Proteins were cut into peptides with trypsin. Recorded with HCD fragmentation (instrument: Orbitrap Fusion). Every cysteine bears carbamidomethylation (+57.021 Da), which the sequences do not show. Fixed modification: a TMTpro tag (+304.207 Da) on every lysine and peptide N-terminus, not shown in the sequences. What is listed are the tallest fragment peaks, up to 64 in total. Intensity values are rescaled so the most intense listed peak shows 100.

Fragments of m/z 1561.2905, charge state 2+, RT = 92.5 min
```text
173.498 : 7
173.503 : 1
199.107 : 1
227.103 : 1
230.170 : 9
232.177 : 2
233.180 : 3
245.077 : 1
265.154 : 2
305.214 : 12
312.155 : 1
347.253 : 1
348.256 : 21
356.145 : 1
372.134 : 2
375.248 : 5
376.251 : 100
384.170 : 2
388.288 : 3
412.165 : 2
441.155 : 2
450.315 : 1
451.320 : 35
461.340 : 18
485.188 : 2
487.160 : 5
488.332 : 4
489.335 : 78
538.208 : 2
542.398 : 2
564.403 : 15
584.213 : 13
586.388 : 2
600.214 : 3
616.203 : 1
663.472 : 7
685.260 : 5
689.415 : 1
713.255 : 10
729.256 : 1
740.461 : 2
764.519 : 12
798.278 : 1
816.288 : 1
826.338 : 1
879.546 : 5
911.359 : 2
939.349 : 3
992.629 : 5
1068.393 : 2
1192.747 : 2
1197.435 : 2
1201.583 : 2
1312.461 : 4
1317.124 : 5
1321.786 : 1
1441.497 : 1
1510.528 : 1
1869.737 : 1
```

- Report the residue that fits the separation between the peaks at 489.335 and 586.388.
  The peaks are 97.053 apart, matching proline (P) with residue mass 97.053.

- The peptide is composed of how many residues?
  Residues: 23.

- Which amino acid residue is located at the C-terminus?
  Lysine, written K.

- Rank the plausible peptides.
  AIPPGCGDEPEEEDESILDTVIK (confident, 99%)

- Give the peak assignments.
  376.25 b(1); 489.34 b(2); 451.32 y(1); 348.26 a(1); 461.34 a(2); 564.40 y(2); 584.21 internal PPGCGD; 305.21 whole tag; 764.52 y(4); 663.47 y(3); 992.63 y(6); 487.16 internal PGCGD; 879.55 y(5); 1317.12 y(21)++; 600.21 internal PEEED; 1201.58 b(9); 412.17 internal PPGC; 586.39 b(3); 1192.75 y(8); 485.19 internal EPEE; 740.46 b(5); 372.13 internal PGCG; 616.20 internal PGCGDE; 245.08 internal DE; 356.15 internal EPE; 227.10 internal EP; 1321.79 y(9); 199.11 internal EP-CO; 729.26 internal PEEEDE

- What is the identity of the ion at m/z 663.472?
  That's y(3) at m/z 663.472, in other words the last 3 residues (VIK), charge 1+.